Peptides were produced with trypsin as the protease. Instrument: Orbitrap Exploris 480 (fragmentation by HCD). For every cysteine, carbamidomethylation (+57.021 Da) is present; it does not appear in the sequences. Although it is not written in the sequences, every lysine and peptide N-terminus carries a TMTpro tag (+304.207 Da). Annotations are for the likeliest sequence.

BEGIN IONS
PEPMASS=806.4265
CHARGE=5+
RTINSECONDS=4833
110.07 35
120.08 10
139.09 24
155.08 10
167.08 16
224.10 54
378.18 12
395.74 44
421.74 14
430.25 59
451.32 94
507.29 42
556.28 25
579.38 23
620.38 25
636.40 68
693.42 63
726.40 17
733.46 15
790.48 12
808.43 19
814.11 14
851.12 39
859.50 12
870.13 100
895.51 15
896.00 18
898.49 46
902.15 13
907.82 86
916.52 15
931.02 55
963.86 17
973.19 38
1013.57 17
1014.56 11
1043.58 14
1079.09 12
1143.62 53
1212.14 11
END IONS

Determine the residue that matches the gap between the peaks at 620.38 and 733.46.
The gap amounts to 113.08; the matching residue is leucine or isoleucine (L/I) at residue mass 113.08.

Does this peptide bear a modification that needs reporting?
Yes. Modification list: phosphorylation on S28.

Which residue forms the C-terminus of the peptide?
K, that is, lysine.

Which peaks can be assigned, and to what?
451.32 = y1 +K, 579.38 = y2 +Q, 636.40 = y3 +G, 693.42 = y4 +G, 790.48 = y5 +P, 395.74 = y5^2+, 556.28 = y8^2+ +PGS(ph), 507.29 = b2 +MA, 620.38 = b3 +L, 733.46 = b4 +L, 726.40 = b10^2+, 895.51 = b14^2+, 931.02 = b15^2+ +A, 1043.58 = b17^2+ +PQ, 1079.09 = b18^2+ +A, 1143.62 = b19^2+ +E, 1212.14 = b20^2+ +H, 808.43 = b20^3+, 851.12 = b21^3+ +Q, 870.13 = b22^3+ +G, 907.82 = b23^3+ +L, 973.19 = b25^3+ +PV, 859.50 = y6-H3PO4, 430.25 = y6-H3PO4^2+, 916.52 = y7-H3PO4, 1013.57 = y8-H3PO4, 155.08 = int PG, 110.07 = immonium H, 120.08 = immonium F, 896.00 = b14^2+ iso1

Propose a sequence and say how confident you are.
MALLQEFASRPLGAAPQAEHQGLPVPGS(ph)PGGQK
Probability: 0.99

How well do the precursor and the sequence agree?
The calculated m/z is 806.4273, so the error is -1.0 ppm.

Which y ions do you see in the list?
y1, y2, y3, y4, y5 and y8.

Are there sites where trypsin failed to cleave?
No site was missed.

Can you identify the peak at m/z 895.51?
m/z 895.51 is due to b14^2+, that is, the first 14 residues (MALLQEFASRPLGA), charge 2+.